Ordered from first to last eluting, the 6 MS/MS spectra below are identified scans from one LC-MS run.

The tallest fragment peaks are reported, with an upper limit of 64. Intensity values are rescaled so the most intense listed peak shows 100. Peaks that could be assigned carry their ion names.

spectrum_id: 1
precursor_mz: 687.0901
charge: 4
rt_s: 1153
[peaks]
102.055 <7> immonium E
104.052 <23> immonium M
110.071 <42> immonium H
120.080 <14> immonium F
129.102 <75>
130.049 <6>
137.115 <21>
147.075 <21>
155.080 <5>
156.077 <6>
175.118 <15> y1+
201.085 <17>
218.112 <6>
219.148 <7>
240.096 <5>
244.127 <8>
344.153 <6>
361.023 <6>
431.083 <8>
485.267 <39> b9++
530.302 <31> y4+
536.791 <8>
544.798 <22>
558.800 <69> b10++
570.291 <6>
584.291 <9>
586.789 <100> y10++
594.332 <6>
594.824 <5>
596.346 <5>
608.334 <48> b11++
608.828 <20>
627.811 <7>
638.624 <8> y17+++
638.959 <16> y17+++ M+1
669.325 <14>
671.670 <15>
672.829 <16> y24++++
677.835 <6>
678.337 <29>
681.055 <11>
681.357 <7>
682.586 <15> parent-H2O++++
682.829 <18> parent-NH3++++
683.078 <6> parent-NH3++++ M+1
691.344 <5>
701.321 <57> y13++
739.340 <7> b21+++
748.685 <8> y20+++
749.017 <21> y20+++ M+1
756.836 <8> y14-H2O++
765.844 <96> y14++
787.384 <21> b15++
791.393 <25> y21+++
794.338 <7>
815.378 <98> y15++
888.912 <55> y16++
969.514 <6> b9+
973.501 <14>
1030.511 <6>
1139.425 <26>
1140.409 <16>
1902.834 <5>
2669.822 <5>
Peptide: GGMKKKTTHFVEGGDAGNREDQINR (prob. 0.90)

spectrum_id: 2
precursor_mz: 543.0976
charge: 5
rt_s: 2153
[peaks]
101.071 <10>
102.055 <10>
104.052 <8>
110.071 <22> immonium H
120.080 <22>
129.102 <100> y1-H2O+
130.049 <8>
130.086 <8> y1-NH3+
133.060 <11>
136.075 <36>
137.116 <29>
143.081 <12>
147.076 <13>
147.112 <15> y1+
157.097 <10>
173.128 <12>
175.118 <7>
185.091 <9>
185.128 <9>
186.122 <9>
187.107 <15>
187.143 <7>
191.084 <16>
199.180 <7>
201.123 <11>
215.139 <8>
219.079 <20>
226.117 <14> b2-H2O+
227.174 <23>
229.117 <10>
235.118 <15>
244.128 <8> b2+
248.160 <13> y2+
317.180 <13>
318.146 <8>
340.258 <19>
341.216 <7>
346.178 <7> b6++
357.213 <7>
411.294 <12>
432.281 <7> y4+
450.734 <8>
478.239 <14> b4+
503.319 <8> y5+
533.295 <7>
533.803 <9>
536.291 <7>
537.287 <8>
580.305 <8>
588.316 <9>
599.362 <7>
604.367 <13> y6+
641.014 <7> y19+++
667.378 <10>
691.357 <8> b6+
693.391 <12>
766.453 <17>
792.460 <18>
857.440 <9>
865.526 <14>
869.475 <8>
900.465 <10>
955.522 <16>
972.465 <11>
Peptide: DKPHVNVGTIGHVDHGKTTLTAAITK selected as M+1 (prob. 0.90)

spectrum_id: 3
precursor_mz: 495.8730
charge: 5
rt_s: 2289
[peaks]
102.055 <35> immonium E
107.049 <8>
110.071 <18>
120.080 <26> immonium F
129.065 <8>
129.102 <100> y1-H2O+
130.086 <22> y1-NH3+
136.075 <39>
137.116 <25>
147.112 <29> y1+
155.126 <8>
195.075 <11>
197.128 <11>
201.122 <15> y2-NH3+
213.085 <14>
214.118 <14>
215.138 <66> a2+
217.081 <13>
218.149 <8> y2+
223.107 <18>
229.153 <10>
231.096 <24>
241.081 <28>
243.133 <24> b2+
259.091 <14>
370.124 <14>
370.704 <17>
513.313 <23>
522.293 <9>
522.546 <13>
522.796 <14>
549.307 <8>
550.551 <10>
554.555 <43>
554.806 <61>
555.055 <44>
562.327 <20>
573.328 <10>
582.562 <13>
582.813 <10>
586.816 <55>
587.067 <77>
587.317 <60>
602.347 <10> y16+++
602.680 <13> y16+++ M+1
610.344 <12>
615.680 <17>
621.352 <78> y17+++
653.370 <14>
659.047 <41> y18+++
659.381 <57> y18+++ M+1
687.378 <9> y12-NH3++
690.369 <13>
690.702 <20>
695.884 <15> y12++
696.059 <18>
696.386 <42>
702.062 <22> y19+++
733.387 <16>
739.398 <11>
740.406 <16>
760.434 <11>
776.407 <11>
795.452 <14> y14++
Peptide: IEEELGSKAKFAGRNFRNPLAK (prob. 0.90)

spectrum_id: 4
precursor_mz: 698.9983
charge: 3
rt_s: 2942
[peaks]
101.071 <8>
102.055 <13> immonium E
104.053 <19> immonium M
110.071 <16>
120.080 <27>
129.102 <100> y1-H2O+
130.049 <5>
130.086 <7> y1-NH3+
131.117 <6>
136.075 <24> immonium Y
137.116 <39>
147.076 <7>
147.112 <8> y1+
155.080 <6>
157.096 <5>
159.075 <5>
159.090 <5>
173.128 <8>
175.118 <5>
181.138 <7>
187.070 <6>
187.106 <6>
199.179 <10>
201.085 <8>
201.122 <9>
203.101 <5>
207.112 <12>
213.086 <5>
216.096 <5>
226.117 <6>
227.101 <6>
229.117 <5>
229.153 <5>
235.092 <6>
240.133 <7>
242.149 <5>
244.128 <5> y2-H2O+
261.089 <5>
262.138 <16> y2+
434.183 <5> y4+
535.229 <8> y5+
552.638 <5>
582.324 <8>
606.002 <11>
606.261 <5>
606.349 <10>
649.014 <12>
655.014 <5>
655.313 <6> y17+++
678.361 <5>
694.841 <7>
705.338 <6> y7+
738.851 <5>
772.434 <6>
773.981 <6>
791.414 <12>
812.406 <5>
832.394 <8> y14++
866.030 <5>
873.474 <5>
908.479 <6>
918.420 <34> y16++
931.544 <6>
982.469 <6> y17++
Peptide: MKGDYYRYLAEVATGDDK (prob. 0.99)

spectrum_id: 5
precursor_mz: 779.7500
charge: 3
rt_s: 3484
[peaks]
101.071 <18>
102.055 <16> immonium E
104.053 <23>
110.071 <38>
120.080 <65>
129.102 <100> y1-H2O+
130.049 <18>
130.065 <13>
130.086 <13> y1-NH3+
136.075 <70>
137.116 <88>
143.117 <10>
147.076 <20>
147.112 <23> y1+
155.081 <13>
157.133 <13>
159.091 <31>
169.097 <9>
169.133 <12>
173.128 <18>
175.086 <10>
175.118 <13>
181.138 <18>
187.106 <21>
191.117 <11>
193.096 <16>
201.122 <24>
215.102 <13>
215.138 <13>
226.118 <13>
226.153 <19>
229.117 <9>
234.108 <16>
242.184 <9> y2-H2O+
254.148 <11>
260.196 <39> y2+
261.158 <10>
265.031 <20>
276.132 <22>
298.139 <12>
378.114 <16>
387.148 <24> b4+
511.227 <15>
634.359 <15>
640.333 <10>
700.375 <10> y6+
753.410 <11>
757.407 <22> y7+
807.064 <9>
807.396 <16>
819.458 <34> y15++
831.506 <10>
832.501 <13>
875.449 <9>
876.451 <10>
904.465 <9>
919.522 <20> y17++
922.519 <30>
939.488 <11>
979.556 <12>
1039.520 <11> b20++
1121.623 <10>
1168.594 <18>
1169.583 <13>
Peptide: GDVDISLPKLEGDLKGPEVDIK (prob. 0.90)

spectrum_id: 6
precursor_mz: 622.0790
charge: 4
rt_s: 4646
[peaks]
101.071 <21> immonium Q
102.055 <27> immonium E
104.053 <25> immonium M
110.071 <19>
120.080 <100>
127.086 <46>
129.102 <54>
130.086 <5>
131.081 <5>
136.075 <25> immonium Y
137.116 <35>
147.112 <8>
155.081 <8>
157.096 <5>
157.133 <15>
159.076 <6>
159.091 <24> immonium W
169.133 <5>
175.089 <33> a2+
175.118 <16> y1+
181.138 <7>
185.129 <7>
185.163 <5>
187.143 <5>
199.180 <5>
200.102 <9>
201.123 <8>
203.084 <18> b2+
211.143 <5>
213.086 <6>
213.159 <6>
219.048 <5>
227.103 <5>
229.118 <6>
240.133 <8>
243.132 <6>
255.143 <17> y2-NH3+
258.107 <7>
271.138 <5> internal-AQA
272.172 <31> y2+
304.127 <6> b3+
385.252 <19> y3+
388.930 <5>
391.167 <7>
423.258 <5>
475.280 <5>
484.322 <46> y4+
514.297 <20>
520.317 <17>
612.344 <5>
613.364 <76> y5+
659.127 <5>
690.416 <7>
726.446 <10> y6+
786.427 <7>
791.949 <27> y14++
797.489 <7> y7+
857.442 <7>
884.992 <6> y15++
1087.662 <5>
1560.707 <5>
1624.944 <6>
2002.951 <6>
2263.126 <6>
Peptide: AMTGVEQWPYRAVAQALEVIPR (prob. 0.99)

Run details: Organism: Homo sapiens. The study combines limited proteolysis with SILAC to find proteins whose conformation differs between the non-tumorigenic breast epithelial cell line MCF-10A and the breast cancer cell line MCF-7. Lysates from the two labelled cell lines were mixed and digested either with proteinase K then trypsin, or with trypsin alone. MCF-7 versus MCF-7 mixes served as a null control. Experimental condition: material: cell lysate; method: SILAC, Q Exactive; silac pair: MCF-10A vs MCF-7. Enzyme used for proteolysis: trypsin. The data were collected using HCD fragmentation.